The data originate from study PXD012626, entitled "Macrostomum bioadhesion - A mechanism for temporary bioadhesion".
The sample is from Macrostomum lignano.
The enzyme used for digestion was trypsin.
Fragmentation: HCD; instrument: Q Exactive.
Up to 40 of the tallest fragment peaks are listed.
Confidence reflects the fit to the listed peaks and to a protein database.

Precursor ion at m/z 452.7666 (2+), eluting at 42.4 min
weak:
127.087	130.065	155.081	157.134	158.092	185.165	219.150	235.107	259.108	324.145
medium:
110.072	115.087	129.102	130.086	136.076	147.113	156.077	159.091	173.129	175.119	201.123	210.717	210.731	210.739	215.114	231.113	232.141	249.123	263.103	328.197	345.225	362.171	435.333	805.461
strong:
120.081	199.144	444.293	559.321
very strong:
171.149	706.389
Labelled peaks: {"y1": 175.119, "y2": 232.141, "y3": 345.225, "y4": 444.293, "y5": 559.321, "y6": 706.389, "y7": 805.461, "b2": 199.144, "y1-17": 158.092, "y2-17": 215.114, "a2": 171.149, "internal FD-28": 235.107, "internal FD": 263.103, "internal VFD": 362.171, "F immonium": 120.081}
Candidate: VVFDVIGR, 0.99
Formula: C42H69N11O11 | Precursor mass error: +0.9 ppm | Explained intensity: 72% | Bonds covered: 7 of 7 | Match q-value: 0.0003 | Observed mass: 903.519 Da | Order taken from the database: none